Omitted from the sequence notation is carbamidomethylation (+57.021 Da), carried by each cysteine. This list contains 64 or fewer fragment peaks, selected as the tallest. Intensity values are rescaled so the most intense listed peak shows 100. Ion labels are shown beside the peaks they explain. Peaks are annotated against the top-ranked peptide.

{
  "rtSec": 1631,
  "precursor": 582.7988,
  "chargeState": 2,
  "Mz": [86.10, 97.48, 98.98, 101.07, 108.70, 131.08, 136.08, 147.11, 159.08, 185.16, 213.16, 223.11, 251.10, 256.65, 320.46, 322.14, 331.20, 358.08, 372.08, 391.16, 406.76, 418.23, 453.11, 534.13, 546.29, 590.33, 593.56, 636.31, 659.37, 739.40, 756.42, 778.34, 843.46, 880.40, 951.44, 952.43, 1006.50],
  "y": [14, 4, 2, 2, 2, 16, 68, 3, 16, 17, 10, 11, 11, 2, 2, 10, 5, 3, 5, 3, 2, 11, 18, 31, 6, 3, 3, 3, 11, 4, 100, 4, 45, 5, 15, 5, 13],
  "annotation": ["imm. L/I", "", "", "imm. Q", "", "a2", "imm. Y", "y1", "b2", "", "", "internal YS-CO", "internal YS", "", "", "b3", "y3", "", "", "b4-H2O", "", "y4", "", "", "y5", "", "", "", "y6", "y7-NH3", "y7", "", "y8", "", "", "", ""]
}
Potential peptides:
* SAYSPLQSPSK (0.99)
Molecular formula: C51H81N13O18
Calculated mass: 1163.5823 Da
Intensity explained: 69%
Backbone bonds with an ion: 8 of 10
From protein: Uncharacterized protein (GSPATT00003183001, A0DYU8)
Position in protein: 346-356
Species: Paramecium tetraurelia

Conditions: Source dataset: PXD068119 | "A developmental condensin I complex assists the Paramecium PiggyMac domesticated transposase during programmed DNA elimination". Sampled organism(s): Paramecium tetraurelia. The study asks how the Paramecium PiggyMac (Pgm) domesticated transposase and its PgmL partners are targeted during programmed DNA elimination. Proximity labelling proteomes of Pgm and PgmL4a revealed condensin I subunits, and immunoprecipitations of a developmental condensin tested its physical links to the cleavage machinery. Proximity-labelled proteins separated in gel; plugs destained, reduced (DTT), alkylated (IAA), trypsin digested, ZipTip desalted; nano-LC C18 98-min gradient on Q Exactive Plus, positive mode, Top20 HCD DDA. The protease here was trypsin.